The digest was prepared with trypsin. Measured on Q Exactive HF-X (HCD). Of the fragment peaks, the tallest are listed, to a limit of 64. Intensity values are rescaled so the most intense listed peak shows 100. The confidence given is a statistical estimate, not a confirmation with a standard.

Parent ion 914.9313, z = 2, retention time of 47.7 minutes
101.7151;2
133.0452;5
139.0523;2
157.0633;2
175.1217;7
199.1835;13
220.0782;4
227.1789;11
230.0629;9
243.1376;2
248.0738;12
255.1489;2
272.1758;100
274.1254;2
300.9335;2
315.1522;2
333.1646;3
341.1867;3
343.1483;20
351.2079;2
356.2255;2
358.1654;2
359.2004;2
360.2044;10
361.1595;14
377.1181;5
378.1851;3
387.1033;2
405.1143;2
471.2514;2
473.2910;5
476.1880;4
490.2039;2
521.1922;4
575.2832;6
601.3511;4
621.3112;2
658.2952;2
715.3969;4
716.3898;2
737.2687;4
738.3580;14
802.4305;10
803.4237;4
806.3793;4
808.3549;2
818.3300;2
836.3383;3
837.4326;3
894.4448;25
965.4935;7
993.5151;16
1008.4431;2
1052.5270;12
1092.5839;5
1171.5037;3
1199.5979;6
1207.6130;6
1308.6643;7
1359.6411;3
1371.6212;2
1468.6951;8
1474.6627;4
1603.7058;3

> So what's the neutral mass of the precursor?
Neutral mass = 2 × (m/z − 1.00728) = 1827.848 Da.

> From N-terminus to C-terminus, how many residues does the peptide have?
It contains 16 residues.

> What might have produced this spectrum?
C(cam)SIC(cam)TDVVGVYTSDPR
Certainty: firm

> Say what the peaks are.
133.0452: a1
175.1217: y1
220.0782: a2
230.0629: b2-H2O
248.0738: b2
255.1489: y2-NH3
272.1758: y2
274.1254: int IC(cam)
333.1646: a3
343.1483: b3-H2O
361.1595: b3
377.1181: int C(cam)TD
476.1880: int C(cam)TDV
490.2039: int IC(cam)TD
521.1922: b4
575.2832: y5
737.2687: b6
738.3580: y6
818.3300: b7-H2O
836.3383: b7
894.4448: y8
993.5151: y9
1092.5839: y10
1207.6130: y11
1308.6643: y12
1468.6951: y13
Probably mixed in: ILEDC(cam)FSYSNQLGQR/2 at m/z 915.44, with b2 227.1789, b3 356.2255, y3 360.2044, b4 471.2514, y4 473.2910, y5 601.3511, y6 715.3969, y7 802.4305, y8 965.4935, y9 1052.5270, y10 1199.5979, y12 1474.6627, y13 1603.7058